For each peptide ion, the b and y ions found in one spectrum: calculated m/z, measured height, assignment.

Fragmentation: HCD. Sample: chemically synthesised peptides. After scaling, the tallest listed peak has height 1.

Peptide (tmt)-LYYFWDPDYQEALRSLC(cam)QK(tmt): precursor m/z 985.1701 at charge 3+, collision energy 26
[343.254, 0.170] <b1>
[376.276, 0.050] <y1>
[504.334, 0.020] <y2>
[506.318, 0.130] <b2>
[602.855, 0.070] <y8^2>
[664.365, 0.030] <y3>
[669.381, 0.110] <b3>
[731.406, 0.010] <y10^2>
[777.449, 0.020] <y4>
[812.938, 0.350] <y11^2>
[816.449, 0.100] <b4>
[864.481, 0.060] <y5>
[870.451, 0.010] <y12^2>
[918.977, 1.000] <y13^2>
[976.491, 0.060] <y14^2>
[1002.529, 0.050] <b5>
[1020.582, 0.010] <y6>
[1045.515, 0.020] <b14^2>
[1069.531, 0.070] <y15^2>
[1117.556, 0.490] <b6>
[1143.065, 0.060] <y16^2>
[1204.703, 0.010] <y8>
[1224.596, 0.070] <y17^2>
[1225.588, 0.060] <b17^2>
[1306.128, 0.100] <y18^2>
[1329.635, 0.090] <b8>
[1836.948, 0.020] <y13>

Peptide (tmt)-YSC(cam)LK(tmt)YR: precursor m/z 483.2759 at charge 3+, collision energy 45
[175.119, 1.000] <y1>
[338.182, 0.160] <y2>
[348.224, 0.020] <y3^2>
[393.234, 0.410] <b1>
[404.766, 0.040] <y4^2>
[480.266, 0.430] <b2>
[484.781, 0.020] <y5^2>
[528.297, 0.110] <y6^2>
[555.823, 0.090] <b5^2>
[640.296, 0.500] <b3>
[695.440, 0.020] <y3>
[753.380, 0.160] <b4>
[808.524, 0.020] <y4>
[968.555, 0.030] <y5>
[1055.587, 0.090] <y6>

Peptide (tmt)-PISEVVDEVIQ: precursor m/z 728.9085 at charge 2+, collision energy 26
[147.076, 0.360] <y1>
[260.160, 0.400] <y2>
[440.307, 0.040] <b2>
[527.339, 0.020] <b3>
[656.382, 0.070] <b4>
[755.450, 0.260] <b5>
[854.518, 0.350] <b6>
[969.545, 0.250] <b7>
[1098.588, 0.820] <b8>
[1197.656, 1.000] <b9>
[1310.740, 0.410] <b10>

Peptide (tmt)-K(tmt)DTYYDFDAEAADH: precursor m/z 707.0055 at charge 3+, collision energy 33
[156.077, 1.000] <y1>
[271.104, 0.390] <y2>
[294.218, 0.030] <b1^2>
[342.141, 0.140] <y3>
[351.731, 0.410] <b2^2>
[402.255, 0.100] <b3^2>
[413.178, 0.110] <y4>
[483.787, 0.120] <b4^2>
[542.221, 0.020] <y5>
[565.318, 0.090] <b5^2>
[587.428, 0.020] <b1>
[613.258, 0.060] <y6>
[622.832, 0.630] <b6^2>
[696.366, 0.100] <b7^2>
[702.455, 0.040] <b2>
[728.285, 0.020] <y7>
[753.879, 0.790] <b8^2>
[789.398, 0.310] <b9^2>
[803.503, 0.010] <b3>
[853.919, 0.300] <b10^2>
[889.438, 0.110] <b11^2>
[924.956, 0.020] <b12^2>
[966.566, 0.020] <b4>
[982.470, 0.110] <b13^2>
[1129.629, 0.010] <b5>
[1244.656, 0.030] <b6>

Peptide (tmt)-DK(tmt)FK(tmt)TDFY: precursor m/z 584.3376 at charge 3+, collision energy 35
[182.081, 0.200] <y1>
[329.150, 0.200] <y2>
[345.197, 1.000] <b1>
[351.731, 0.400] <b2^2>
[425.265, 0.200] <b3^2>
[703.908, 0.600] <y7^2>
[711.932, 0.400] <b6^2>

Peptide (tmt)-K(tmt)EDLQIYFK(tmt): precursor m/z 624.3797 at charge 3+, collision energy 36
[294.218, 0.030] <b1^2>
[358.739, 0.070] <b2^2>
[376.276, 0.230] <y1>
[416.252, 1.000] <b3^2>
[472.794, 0.160] <b4^2>
[523.344, 0.400] <y2>
[536.824, 0.730] <b5^2>
[587.428, 0.020] <b1>
[593.366, 0.230] <b6^2>
[674.897, 0.080] <b7^2>
[686.407, 0.330] <y3>
[748.432, 0.010] <b8^2>
[799.492, 0.120] <y4>
[831.498, 0.060] <b3>
[927.550, 0.040] <y5>
[944.582, 0.030] <b4>
[1040.634, 0.070] <y6>
[1072.640, 0.060] <b5>
[1155.661, 0.010] <y7>
[1185.724, 0.020] <b6>
[1348.788, 0.010] <b7>

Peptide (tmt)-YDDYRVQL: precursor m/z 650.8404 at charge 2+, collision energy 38
[132.102, 0.020] <y1>
[260.160, 0.040] <y2>
[359.229, 0.020] <y3>
[393.234, 0.080] <b1>
[471.730, 0.230] <b5^2>
[508.260, 0.220] <b2>
[515.330, 0.020] <y4>
[521.264, 0.030] <b6^2>
[585.293, 0.070] <b7^2>
[623.287, 1.000] <b3>
[678.393, 0.850] <y5>
[786.351, 0.080] <b4>
[793.420, 0.130] <y6>
[908.447, 0.050] <y7>